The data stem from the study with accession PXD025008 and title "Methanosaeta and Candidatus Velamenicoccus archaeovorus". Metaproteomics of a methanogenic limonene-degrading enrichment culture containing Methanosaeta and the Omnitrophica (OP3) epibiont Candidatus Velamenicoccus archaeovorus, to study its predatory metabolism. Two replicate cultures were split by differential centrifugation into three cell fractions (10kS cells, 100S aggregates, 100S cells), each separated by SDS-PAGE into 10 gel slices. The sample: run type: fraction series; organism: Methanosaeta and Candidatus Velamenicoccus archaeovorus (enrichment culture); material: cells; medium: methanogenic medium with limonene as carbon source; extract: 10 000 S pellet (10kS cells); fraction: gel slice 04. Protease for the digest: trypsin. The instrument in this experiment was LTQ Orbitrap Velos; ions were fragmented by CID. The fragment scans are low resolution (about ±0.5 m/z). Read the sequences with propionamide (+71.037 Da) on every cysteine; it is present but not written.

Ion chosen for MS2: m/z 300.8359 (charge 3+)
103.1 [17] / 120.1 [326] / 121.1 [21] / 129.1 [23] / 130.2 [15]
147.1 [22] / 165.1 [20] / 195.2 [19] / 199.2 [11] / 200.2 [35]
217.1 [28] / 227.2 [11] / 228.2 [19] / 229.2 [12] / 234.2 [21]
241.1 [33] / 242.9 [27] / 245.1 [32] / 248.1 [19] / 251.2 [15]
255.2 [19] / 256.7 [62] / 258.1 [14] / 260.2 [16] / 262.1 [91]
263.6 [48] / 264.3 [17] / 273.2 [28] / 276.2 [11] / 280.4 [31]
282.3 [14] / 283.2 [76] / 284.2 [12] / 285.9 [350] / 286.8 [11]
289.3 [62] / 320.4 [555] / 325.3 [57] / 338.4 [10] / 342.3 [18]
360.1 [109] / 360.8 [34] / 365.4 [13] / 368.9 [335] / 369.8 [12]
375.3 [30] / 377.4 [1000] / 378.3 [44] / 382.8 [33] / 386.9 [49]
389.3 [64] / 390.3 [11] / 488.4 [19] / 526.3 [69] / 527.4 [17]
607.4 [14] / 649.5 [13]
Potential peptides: {"FNIHLEK": "secure"}
Modifications: none; Monoisotopic mass: 899.4865 Da; Intensity explained: 57%; Bond coverage: 5 of 6; Measured neutral mass: 899.486 Da
Fragment ions: 147.1 y1+; 389.3 y3+; 526.3 y4+; 320.4 y5++; 377.4 y6++; 262.1 b2+; 375.3 b3+; 256.7 b4++; 129.1 y1-H2O+; 245.1 b2-NH3+; 234.2 a2+; 120.1 immonium F; 390.3 y3+ 13C; 527.4 y4+ 13C